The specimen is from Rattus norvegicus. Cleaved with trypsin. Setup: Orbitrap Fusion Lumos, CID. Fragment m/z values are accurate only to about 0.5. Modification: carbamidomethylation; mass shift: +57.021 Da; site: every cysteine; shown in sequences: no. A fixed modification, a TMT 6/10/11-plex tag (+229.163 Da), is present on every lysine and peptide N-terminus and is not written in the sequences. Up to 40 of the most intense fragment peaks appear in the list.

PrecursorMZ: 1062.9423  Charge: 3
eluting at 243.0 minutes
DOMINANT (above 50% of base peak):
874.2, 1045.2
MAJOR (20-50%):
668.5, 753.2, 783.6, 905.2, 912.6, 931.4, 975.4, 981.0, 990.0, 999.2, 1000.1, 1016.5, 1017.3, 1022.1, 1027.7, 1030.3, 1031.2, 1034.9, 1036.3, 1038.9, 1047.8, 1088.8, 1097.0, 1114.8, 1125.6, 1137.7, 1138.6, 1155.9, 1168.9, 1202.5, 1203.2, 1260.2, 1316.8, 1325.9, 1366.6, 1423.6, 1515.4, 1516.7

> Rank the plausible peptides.
ILVLDEATAAVDLETDSLIQTTIRK
Chance of being right: 0.99

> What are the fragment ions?
y13++ = 874.2; y19++ = 1138.6; b5 = 783.6; y23++ = 1366.6; y20++ = 1202.5; y14++ = 931.4; y22++ = 1316.8; y16++ = 1016.5; b9 = 1155.9; y15++ = 981.0; b11 = 1325.9; b6 = 912.6; y21++ = 1260.2; y6 = 975.4; y11++ or y19-H2O+++ = 753.2; b9-H2O = 1137.7; b4 = 668.5; y7 = 1088.8

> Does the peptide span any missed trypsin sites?
Cleavage was missed after R24, for a total of 1.

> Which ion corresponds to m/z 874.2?
m/z 874.2 = y13++; the last 13 residues (LETDSLIQTTIRK), charge 2+.

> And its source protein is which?
ATP-binding cassette sub-family C member 2 (Abcc2, Q63120), residues 1453 to 1477 (shared; other genes: 1).